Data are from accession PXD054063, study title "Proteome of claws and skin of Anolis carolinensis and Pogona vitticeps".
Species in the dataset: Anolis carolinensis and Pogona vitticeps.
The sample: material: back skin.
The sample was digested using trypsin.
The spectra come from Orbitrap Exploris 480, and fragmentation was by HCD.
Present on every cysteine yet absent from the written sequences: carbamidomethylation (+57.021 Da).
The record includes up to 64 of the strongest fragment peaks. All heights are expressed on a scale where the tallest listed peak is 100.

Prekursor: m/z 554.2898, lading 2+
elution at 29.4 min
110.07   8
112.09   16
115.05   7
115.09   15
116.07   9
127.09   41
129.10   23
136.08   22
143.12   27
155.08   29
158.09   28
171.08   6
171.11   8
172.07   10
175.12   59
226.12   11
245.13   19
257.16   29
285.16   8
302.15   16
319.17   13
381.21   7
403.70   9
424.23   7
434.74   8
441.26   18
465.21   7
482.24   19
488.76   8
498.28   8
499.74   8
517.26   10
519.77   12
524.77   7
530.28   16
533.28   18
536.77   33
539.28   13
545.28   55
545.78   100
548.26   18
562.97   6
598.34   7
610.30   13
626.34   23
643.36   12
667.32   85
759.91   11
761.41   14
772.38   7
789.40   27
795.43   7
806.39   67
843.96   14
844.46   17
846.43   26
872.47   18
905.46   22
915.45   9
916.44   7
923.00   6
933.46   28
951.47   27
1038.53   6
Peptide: GGGIRGQYGSR (99%)
Share of listed intensity explained: 68%
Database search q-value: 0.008
Protein's organism: Pogona vitticeps
Observed mass: 1106.565 Da
Order not fixed by the main ion series: none
Ions assigned:
112.09,imm. R-NH3
115.05,b2
136.08,imm. Y
143.12,int. GI-CO
158.09,y1-NH3
171.11,int. GI
172.07,b3
175.12,y1
245.13,y2-NH3
257.16,a4
285.16,b4
302.15,y3-NH3
319.17,y3
403.70,y7-NH3^2
424.23,b5-NH3
441.26,b5
465.21,y4-NH3
482.24,y4
488.76,y9-NH3^2
498.28,b6
517.26,y10-NH3^2
545.28,precursor-H2O^2
545.78,precursor-NH3^2
598.34,a7
610.30,y5
626.34,b7
667.32,y6
761.41,a8
772.38,b8-NH3
789.40,b8
806.39,y7-NH3
846.43,b9
905.46,a10
915.45,b10-H2O
916.44,b10-NH3
933.46,b10